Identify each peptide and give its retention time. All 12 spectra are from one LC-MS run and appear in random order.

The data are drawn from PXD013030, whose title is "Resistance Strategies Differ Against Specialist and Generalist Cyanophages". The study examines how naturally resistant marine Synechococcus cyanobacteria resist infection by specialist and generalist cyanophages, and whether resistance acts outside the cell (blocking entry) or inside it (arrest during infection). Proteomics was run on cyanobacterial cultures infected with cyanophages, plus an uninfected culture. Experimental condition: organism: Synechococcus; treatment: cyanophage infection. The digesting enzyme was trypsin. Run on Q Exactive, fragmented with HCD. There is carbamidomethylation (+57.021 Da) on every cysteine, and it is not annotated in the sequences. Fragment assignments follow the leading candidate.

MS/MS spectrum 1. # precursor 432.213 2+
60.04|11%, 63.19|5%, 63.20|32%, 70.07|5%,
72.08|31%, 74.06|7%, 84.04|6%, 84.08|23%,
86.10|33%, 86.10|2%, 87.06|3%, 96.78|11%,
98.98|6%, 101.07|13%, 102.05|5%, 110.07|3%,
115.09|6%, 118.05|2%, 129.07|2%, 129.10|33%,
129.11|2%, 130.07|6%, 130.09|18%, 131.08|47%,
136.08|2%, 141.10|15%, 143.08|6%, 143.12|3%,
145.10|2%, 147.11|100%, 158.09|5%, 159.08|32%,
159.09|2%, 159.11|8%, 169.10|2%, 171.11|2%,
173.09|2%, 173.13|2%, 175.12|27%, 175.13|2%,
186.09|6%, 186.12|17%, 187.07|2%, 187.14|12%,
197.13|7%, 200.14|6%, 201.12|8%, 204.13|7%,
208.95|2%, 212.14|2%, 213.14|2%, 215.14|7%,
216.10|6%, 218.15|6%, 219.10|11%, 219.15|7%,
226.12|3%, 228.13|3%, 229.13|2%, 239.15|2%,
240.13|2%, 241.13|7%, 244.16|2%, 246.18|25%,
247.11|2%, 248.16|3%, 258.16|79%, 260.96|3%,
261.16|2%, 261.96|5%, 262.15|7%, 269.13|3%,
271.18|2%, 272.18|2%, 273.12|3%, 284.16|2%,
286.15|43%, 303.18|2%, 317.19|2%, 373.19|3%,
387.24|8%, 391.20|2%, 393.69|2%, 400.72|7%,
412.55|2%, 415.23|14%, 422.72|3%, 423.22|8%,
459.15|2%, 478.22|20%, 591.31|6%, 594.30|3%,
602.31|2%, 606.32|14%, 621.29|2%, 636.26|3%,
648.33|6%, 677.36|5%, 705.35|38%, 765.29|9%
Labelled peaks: y_1 at 175.12 | y_2 at 262.15 | y_3 at 391.20 | y_4 at 478.22 | y_5 at 591.31 | y_6 at 648.33 | y_7 at 705.35 | b_2 at 159.08 | b_3 at 216.10 | b_4 at 273.12 | y_1-NH3 at 158.09 | y_3-H2O at 373.19 | a_1 at 60.04 | a_2 at 131.08 | internal AGG at 186.09 | internal GGL at 228.13 | immonium E-H2O at 84.04 | immonium L/I at 86.10 | immonium E at 102.05
Call: SAGGLSESR (secure, 99%)
tR = 51.9 min

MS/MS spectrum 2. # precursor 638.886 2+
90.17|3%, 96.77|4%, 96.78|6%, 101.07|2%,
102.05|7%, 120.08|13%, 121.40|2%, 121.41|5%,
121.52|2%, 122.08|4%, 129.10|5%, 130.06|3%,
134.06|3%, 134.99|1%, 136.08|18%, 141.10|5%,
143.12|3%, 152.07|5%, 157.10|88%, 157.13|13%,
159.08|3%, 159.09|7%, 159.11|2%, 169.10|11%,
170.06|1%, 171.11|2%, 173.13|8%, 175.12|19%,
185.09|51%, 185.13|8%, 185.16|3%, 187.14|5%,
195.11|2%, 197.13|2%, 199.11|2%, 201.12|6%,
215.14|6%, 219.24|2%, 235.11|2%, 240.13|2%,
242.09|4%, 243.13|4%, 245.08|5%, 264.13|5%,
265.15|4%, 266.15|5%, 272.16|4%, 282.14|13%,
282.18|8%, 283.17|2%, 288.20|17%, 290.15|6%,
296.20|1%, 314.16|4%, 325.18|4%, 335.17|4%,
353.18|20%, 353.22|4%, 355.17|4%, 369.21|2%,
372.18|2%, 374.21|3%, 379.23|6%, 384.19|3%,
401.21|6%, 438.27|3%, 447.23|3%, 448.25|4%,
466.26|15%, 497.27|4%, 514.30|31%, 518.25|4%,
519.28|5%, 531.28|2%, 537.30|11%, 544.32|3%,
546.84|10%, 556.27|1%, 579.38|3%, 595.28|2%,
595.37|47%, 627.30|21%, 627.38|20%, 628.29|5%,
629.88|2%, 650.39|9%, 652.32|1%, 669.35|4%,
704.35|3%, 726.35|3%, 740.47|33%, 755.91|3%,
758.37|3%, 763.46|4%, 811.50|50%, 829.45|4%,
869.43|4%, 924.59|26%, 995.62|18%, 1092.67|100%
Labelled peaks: y_1 at 175.12 | y_2 at 288.20 | y_4 at 514.30 | y_5 at 627.38 | y_6 at 740.47 | y_7 at 811.50 | y_8 at 924.59 | y_9 at 995.62 | y_10 at 1092.67 | y_10²⁺ at 546.84 | y_11²⁺ at 595.37 | b_2 at 185.09 | b_3 at 282.14 | b_4 at 353.18 | b_6 at 537.30 | b_7 at 650.39 | b_8 at 763.46 | y_4-NH3 at 497.27 | b_3-H2O at 264.13 | b_4-H2O at 335.17 | b_5-H2O at 448.25 | b_6-H2O at 519.28 | a_2 at 157.10 | a_4 at 325.18 | prec-H2O²⁺ at 629.88 | internal PA-CO at 141.10 | internal AL-CO at 157.13 | internal PA at 169.10 | internal AL at 185.13 | internal PP at 195.11 | internal EL-CO at 215.14 | internal EL at 243.13 | internal PPA at 266.15 | internal PAL at 282.18 | internal PALA at 353.22 | internal PPAL at 379.23 | immonium E at 102.05
Call: SPPALALLPELR (secure, 99%)
tR = 207.4 min

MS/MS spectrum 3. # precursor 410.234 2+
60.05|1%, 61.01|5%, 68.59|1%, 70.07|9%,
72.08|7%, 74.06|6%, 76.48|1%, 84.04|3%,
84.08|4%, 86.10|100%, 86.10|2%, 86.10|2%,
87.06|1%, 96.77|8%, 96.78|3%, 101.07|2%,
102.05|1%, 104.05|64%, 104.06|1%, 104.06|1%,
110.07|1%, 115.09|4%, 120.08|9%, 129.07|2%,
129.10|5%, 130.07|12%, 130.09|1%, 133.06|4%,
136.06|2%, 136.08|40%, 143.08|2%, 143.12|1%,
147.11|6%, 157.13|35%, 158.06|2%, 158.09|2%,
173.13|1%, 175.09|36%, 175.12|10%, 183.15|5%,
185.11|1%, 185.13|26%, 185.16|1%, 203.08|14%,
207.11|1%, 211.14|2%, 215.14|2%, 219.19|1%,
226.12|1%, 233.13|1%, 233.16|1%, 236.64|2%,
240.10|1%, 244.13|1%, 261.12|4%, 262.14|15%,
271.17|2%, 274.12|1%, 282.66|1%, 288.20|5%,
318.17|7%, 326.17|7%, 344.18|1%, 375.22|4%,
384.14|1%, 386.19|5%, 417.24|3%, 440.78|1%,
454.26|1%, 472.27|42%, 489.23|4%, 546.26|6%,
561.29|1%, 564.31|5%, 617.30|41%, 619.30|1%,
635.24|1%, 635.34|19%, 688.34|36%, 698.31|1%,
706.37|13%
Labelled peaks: y_1 at 147.11 | y_2 at 262.14 | y_3 at 375.22 | y_4 at 472.27 | y_4²⁺ at 236.64 | y_5 at 635.34 | y_5²⁺ at 318.17 | y_6 at 706.37 | b_2 at 185.13 | y_1-H2O at 129.10 | y_1-NH3 at 130.09 | y_2-H2O at 244.13 | y_4-H2O at 454.26 | a_2 at 157.13 | internal PI-CO at 183.15 | internal PI at 211.14 | internal YP-CO at 233.13 | internal YP at 261.12 | internal PID at 326.17 | internal YPID at 489.23 | immonium P at 70.07 | immonium K-NH3 at 84.08 | immonium L/I at 86.10 | immonium Y at 136.08
Call: LAYPIDK (secure, 99%)
tR = 102.2 min

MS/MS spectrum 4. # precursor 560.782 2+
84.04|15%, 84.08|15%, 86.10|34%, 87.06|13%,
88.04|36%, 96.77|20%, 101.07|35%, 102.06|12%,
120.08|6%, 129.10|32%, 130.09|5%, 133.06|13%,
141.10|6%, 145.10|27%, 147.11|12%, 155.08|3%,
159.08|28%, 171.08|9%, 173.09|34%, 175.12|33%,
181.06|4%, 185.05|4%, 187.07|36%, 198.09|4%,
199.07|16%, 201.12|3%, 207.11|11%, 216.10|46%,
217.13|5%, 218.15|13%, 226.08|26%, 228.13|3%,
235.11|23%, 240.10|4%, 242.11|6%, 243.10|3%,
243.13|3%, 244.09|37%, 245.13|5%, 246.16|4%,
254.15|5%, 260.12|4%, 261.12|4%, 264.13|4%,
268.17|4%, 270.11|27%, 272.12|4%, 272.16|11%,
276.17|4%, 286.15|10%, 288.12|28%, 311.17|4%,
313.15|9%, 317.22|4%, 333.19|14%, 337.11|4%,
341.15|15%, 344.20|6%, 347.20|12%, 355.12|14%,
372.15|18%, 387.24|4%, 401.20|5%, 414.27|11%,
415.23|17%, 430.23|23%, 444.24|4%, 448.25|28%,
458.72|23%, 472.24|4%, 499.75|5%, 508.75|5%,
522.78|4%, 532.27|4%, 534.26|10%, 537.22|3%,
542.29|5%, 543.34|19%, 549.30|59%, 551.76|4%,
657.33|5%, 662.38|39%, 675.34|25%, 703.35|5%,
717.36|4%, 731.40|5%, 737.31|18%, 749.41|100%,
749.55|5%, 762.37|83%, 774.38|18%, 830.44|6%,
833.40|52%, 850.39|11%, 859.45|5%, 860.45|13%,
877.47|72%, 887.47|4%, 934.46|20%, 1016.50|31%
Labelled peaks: y_1 at 175.12 | y_2 at 276.17 | y_3 at 347.20 | y_4 at 448.25 | y_5 at 549.30 | y_6 at 662.38 | y_7 at 749.41 | y_8 at 877.47 | b_2 at 244.09 | b_3 at 372.15 | y_5-NH3 at 532.27 | y_7-H2O at 731.40 | y_8-H2O at 859.45 | y_8-NH3 at 860.45 | b_2-H2O at 226.08 | b_3-NH3 at 355.12 | a_1 at 87.06 | a_2 at 216.10 | immonium E-H2O at 84.04 | immonium L/I at 86.10 | immonium Q at 101.07 | immonium E at 102.06
Call: NEQSLTTATR (secure, 99%)
tR = 66.1 min

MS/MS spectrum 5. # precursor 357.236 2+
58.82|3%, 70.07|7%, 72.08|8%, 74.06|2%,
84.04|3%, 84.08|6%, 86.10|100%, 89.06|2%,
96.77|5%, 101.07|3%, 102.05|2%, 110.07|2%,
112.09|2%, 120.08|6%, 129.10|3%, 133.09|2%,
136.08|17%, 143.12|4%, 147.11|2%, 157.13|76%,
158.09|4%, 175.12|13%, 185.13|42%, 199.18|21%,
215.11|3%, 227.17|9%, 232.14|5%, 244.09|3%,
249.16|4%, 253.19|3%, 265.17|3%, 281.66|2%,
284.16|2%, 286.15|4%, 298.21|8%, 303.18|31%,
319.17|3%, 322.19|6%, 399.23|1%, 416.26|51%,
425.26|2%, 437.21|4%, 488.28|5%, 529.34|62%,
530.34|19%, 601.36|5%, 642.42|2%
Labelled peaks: y_1 at 175.12 | y_2 at 232.14 | y_3 at 303.18 | y_4 at 416.26 | b_2 at 227.17 | b_3 at 298.21 | y_1-NH3 at 158.09 | y_2-NH3 at 215.11 | y_3-NH3 at 286.15 | y_4-NH3 at 399.23 | a_2 at 199.18 | internal IA-CO at 157.13 | internal IA at 185.13 | immonium L/I at 86.10 | immonium R-NH3 at 112.09
Call: LIALAGR (probable, 95%)
tR = 110.3 min

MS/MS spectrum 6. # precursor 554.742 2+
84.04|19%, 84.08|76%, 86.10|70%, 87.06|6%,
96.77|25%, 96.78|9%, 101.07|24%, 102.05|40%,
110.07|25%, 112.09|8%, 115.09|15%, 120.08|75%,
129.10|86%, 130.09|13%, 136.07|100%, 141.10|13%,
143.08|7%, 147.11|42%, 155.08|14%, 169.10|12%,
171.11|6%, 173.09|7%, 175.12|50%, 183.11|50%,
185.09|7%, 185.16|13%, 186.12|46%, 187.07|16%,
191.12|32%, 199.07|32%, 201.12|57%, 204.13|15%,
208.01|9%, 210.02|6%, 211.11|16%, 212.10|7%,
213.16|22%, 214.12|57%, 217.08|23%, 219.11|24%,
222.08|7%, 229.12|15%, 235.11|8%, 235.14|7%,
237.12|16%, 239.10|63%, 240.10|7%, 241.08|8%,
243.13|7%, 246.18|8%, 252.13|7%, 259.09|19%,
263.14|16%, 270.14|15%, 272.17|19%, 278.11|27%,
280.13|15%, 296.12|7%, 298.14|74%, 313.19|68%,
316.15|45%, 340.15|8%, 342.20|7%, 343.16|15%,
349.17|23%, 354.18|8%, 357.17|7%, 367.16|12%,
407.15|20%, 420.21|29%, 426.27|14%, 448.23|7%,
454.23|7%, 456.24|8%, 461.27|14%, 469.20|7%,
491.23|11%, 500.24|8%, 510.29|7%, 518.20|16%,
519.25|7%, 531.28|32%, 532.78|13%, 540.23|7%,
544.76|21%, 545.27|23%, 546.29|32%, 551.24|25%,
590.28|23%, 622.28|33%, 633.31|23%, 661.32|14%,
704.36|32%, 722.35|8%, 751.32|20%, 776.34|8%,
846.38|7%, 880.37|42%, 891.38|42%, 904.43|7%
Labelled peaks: y_1 at 147.11 | y_3 at 349.17 | y_4 at 420.21 | y_5 at 551.24 | y_6 at 622.28 | y_7 at 751.32 | y_8 at 880.37 | b_2 at 229.12 | y_1-H2O at 129.10 | y_1-NH3 at 130.09 | y_7-H2O²⁺ at 367.16 | b_2-H2O at 211.11 | b_3-H2O at 340.15 | b_5-H2O at 540.23 | a_1 at 102.05 | a_2 at 201.12 | immonium E-H2O at 84.04 | immonium K-NH3 at 84.08
Call: EVEEAMASDK (secure, 99%)
tR = 65.6 min

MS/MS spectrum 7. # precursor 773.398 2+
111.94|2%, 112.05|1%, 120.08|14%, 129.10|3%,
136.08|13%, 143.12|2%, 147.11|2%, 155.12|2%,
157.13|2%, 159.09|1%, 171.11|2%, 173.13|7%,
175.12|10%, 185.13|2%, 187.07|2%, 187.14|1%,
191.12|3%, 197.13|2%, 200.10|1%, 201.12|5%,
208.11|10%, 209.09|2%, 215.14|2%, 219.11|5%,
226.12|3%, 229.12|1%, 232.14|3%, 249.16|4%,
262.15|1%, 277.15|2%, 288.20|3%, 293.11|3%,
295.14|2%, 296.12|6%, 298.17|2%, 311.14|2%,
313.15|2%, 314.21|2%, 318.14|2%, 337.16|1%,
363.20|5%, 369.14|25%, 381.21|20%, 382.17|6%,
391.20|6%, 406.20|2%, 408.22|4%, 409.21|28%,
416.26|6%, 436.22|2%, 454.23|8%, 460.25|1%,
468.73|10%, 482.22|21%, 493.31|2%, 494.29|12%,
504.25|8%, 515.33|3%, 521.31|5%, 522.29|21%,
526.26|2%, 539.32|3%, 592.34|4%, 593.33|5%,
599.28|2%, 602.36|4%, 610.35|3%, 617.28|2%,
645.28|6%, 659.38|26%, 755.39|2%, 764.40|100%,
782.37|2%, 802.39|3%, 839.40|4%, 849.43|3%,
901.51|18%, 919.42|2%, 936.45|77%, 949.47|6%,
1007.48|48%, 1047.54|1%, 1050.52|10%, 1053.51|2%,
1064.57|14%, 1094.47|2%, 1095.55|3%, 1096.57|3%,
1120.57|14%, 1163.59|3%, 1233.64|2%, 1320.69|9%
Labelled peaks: y_1 at 175.12 | y_2 at 288.20 | y_3 at 416.26 | y_4 at 515.33 | y_5 at 602.36 | y_6 at 659.38 | y_8 at 901.51 | y_9 at 1064.57 | b_4 at 369.14 | b_5 at 482.22 | b_6 at 645.28 | y_9-NH3 at 1047.54 | a_3 at 226.12 | a_5 at 454.23 | prec-H2O²⁺ at 764.40 | internal LYE at 406.20 | immonium Y at 136.08
Call: [Gln->pyro-Glu]-QAADLYELGSVQLR (secure, 99%)
tR = 209.5 min

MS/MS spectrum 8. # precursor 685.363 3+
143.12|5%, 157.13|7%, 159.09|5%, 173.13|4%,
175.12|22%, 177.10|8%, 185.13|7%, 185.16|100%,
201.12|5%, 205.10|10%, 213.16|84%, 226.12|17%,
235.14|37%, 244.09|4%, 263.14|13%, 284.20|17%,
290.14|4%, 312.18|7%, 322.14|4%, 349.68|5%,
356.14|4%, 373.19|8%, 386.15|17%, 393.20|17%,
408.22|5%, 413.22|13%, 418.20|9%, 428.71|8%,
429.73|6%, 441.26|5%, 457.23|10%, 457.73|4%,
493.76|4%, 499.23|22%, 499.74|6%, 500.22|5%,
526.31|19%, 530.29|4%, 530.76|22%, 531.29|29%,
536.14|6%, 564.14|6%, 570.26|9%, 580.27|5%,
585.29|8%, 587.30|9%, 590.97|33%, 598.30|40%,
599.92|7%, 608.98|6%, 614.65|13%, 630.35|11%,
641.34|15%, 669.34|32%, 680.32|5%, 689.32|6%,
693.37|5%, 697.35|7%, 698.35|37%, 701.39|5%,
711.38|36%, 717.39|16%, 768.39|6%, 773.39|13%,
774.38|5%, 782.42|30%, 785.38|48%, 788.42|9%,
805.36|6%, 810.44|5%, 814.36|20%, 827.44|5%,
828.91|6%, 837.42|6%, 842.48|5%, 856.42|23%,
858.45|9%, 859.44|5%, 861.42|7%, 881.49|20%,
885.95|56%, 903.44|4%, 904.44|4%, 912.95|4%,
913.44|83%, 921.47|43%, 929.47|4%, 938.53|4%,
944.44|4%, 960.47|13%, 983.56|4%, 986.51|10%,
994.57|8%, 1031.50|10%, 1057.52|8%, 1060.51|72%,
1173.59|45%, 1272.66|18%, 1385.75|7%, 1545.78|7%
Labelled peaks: y_1 at 175.12 | y_2 at 312.18 | y_3 at 413.22 | y_4 at 526.31 | y_5 at 641.34 | y_6 at 698.35 | y_6²⁺ at 349.68 | y_7 at 785.38 | y_7²⁺ at 393.20 | y_8 at 856.42 | y_8²⁺ at 428.71 | y_9 at 913.44 | y_10 at 1060.51 | y_10²⁺ at 530.76 | y_11 at 1173.59 | y_11²⁺ at 587.30 | y_12 at 1272.66 | y_13 at 1385.75 | y_13²⁺ at 693.37 | y_14 at 1545.78 | y_14²⁺ at 773.39 | y_15²⁺ at 837.42 | y_16²⁺ at 885.95 | y_16³⁺ at 590.97 | y_17²⁺ at 921.47 | y_17³⁺ at 614.65 | b_2 at 213.16 | b_3 at 284.20 | b_6 at 669.34 | b_7 at 782.42 | b_8 at 881.49 | b_9 at 994.57 | y_15-NH3²⁺ at 828.91 | y_17-NH3²⁺ at 912.95 | a_2 at 185.16 | internal IA-CO at 157.13 | internal FG-CO at 177.10 | internal IA at 185.13 | internal FG at 205.10 | internal PQ at 226.12 | internal CLV at 373.19 | internal PQC at 386.15 | internal PQCL at 499.23 | internal PQCLV at 598.30 | internal PQCLVI at 711.38
Call: VIAPQCLVIFGASGDLTHR (secure, 99%)
tR = 197.8 min

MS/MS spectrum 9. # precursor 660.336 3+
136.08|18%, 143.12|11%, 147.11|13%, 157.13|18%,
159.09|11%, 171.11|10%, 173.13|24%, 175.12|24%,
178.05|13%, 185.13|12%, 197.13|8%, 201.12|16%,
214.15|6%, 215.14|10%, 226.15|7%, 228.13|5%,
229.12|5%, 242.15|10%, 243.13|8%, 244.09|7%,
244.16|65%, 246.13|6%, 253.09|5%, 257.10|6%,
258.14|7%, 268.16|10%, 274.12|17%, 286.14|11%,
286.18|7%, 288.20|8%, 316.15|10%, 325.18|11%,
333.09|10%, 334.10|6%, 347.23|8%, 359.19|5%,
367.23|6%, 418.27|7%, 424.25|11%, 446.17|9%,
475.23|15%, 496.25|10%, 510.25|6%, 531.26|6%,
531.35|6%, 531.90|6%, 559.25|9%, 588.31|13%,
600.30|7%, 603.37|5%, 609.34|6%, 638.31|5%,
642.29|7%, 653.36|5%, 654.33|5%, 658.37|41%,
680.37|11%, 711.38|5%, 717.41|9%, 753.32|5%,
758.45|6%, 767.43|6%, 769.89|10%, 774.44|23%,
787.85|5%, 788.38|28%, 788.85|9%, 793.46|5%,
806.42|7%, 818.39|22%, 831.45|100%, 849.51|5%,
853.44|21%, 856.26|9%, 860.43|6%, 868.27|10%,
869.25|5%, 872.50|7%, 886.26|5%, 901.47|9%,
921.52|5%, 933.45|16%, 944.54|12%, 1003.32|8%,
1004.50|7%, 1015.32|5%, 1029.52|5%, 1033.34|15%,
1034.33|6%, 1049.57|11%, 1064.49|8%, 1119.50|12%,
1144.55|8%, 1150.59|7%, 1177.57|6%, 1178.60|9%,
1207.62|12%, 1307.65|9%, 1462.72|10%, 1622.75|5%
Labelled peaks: y_1 at 147.11 | y_2 at 244.16 | y_3 at 359.19 | y_4 at 496.25 | y_5 at 609.34 | y_6 at 680.37 | y_7 at 793.46 | y_8 at 921.52 | y_10 at 1049.57 | y_11 at 1178.60 | y_12 at 1307.65 | y_12²⁺ at 654.33 | y_14²⁺ at 767.43 | y_16²⁺ at 853.44 | y_17²⁺ at 933.45 | b_2 at 274.12 | b_4 at 446.17 | b_5 at 559.25 | y_2-H2O at 226.15 | a_2 at 246.13 | internal GDL at 286.14 | internal CGD at 333.09
Call: ICGDLLEEGAQLAIHDPK (secure, 99%)
tR = 187.9 min

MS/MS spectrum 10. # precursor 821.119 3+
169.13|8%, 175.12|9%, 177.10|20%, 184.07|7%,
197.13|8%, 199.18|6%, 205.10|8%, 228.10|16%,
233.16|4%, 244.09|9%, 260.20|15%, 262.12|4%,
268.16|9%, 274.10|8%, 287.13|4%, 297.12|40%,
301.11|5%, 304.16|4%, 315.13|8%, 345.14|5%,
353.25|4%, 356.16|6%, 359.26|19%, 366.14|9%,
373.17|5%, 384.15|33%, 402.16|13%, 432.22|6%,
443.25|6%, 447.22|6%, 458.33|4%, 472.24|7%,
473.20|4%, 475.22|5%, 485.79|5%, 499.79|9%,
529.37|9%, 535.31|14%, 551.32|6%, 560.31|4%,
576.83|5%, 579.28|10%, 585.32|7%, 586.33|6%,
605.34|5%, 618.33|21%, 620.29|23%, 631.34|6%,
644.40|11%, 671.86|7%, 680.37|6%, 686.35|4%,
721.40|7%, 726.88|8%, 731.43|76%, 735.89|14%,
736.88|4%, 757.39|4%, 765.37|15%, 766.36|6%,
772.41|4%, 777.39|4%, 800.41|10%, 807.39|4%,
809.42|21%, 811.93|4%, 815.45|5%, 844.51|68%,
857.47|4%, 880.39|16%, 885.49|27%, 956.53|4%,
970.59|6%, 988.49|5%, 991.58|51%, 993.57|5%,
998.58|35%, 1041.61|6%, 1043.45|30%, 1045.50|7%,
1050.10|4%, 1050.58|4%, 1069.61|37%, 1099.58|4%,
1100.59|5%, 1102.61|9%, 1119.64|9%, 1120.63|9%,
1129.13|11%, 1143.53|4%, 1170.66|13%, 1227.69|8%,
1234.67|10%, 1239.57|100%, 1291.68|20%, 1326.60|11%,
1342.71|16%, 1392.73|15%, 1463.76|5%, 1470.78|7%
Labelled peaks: y_2 at 260.20 | y_3 at 359.26 | y_4 at 458.33 | y_5 at 529.37 | y_6 at 644.40 | y_7 at 731.43 | y_8 at 844.51 | y_9 at 991.58 | y_10 at 1119.64 | y_11 at 1234.67 | y_12 at 1291.68 | y_13 at 1392.73 | y_14 at 1463.76 | y_20²⁺ at 1050.10 | y_22²⁺ at 1129.13 | b_2 at 205.10 | b_3 at 262.12 | b_6 at 618.33 | b_8 at 772.41 | b_9 at 885.49 | b_9²⁺ at 443.25 | b_10 at 998.58 | b_10²⁺ at 499.79 | b_11 at 1069.61 | b_11²⁺ at 535.31 | b_12 at 1170.66 | b_13 at 1227.69 | b_14 at 1342.71 | b_14²⁺ at 671.86 | b_15 at 1470.78 | b_15²⁺ at 735.89 | b_16²⁺ at 809.42 | y_10-NH3 at 1102.61 | y_10-H2O²⁺ at 551.32 | b_12-H2O²⁺ at 576.83 | b_13-H2O²⁺ at 605.34 | b_15-H2O²⁺ at 726.88 | b_16-H2O²⁺ at 800.41 | a_2 at 177.10 | prec-NH3³⁺ at 815.45 | internal DQ at 244.09 | internal PGL at 268.16 | internal TGD at 274.10 | internal GDQ at 301.11 | internal ATGD at 345.14 | internal SDAV at 373.17 | internal TGDQ at 402.16
Call: GFGTVRPGLIATGDQFISDAVVLK (secure, 99%)
tR = 220.3 min

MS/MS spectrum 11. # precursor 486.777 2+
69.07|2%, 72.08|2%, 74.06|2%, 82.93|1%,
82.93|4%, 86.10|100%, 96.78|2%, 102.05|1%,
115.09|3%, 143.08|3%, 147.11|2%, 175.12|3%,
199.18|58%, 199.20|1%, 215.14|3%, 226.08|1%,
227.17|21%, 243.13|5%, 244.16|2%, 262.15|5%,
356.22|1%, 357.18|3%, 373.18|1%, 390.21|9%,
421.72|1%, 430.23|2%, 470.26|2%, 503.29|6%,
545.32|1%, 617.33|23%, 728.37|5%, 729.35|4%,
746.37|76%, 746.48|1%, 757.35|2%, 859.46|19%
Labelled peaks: y_1 at 175.12 | y_2 at 262.15 | y_3 at 390.21 | y_4 at 503.29 | y_5 at 617.33 | y_6 at 746.37 | y_7 at 859.46 | y_7²⁺ at 430.23 | b_2 at 227.17 | b_3 at 356.22 | b_4 at 470.26 | y_3-NH3 at 373.18 | y_6-H2O at 728.37 | y_6-NH3 at 729.35 | y_7-NH3²⁺ at 421.72 | a_2 at 199.18 | internal LE-CO at 215.14 | internal LE at 243.13 | internal LEN at 357.18 | immonium L/I at 86.10 | immonium E at 102.05
Call: ILENLQSR (secure, 99%)
tR = 96.8 min

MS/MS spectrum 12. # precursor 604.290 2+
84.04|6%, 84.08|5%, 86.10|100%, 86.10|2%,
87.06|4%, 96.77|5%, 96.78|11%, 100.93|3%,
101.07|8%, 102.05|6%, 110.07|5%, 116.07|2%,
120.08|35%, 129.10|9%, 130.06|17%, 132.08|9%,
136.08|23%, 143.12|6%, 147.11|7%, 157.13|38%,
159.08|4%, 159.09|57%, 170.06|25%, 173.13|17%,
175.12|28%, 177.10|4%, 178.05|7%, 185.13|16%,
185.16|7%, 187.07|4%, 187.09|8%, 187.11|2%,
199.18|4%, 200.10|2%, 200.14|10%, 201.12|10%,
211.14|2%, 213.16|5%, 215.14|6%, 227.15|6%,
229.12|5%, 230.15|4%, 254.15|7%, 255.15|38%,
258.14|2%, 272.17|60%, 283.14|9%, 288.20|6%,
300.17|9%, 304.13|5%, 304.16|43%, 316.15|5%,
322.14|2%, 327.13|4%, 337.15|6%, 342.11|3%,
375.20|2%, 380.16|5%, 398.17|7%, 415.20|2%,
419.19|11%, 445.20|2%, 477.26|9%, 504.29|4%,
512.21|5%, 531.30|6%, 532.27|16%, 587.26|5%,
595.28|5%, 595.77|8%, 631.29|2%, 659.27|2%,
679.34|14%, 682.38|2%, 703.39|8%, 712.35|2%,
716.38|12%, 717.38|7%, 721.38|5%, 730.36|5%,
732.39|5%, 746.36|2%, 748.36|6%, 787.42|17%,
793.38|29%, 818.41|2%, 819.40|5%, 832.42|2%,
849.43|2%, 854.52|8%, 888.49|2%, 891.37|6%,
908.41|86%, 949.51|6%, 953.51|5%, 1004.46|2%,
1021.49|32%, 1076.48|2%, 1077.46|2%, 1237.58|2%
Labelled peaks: y_1 at 175.12 | y_2 at 304.16 | y_3 at 419.19 | y_4 at 532.27 | y_5 at 679.34 | y_6 at 793.38 | y_7 at 908.41 | y_8 at 1021.49 | b_2 at 300.17 | b_3 at 415.20 | y_7-NH3 at 891.37 | y_8-NH3 at 1004.46 | b_4-NH3 at 512.21 | a_2 at 272.17 | prec-H2O²⁺ at 595.28 | prec-NH3²⁺ at 595.77 | internal LD-CO at 201.12 | internal LD at 229.12 | immonium E-H2O at 84.04 | immonium L/I at 86.10 | immonium N at 87.06 | immonium E at 102.05 | immonium F at 120.08 | immonium W at 159.09
Call: WLDNFLDER (secure, 99%)
tR = 191.9 min